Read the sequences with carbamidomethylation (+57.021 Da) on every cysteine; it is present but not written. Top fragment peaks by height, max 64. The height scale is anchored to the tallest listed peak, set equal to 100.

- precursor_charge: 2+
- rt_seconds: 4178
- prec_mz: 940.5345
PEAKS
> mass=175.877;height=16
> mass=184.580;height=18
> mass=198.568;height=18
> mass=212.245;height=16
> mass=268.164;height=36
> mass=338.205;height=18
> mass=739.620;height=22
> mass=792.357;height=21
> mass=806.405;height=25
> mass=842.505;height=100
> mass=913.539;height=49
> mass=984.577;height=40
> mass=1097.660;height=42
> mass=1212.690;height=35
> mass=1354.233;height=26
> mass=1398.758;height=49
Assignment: TLPAVWDLAAPSTVLAVR
Probability: 90%
Could also be: none close
Mods: none
Calculated monoisotopic mass: 1879.0567 Da
Error: -1.2 ppm
Explained intensity: 66%
Cleavages seen: 6 of 17
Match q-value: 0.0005
Protein: SalK (MSMEG_3253, A0QXC6)
Residues: 75-92
Protein's organism: Mycolicibacterium smegmatis
Observed mass: 1879.054 Da
Stretches of unproven order: T1-V5, P11-R18
Peak identities: PAV internal 268.164, y8 842.505, y9 913.539, y10 984.577, y11 1097.660, y12 1212.690, y13 1398.758

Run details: The sample was sourced from Mycolicibacterium smegmatis. FLAG pull-downs were used to find interaction partners of the essential transcription factor CarD and of ApeB in Mycobacterium smegmatis. Eluates from CarD-FLAG, ApeB-FLAG and untagged wild-type strains were analysed at exponential and stationary growth phase, one run each. Sample details: material: cells; genotype: CarD-FLAG; treatment: anhydrotetracycline induction; dose: 1 ng/mL anhydrotetracycline; time: stationary phase (24 h); medium: Middlebrook 7H9 with 0.2% glycerol and 0.05% Tween 80; extract: anti-FLAG immunoprecipitation eluate. Peptides were generated by digestion with trypsin. Fragmentation by HCD; spectra measured on Orbitrap Fusion Lumos.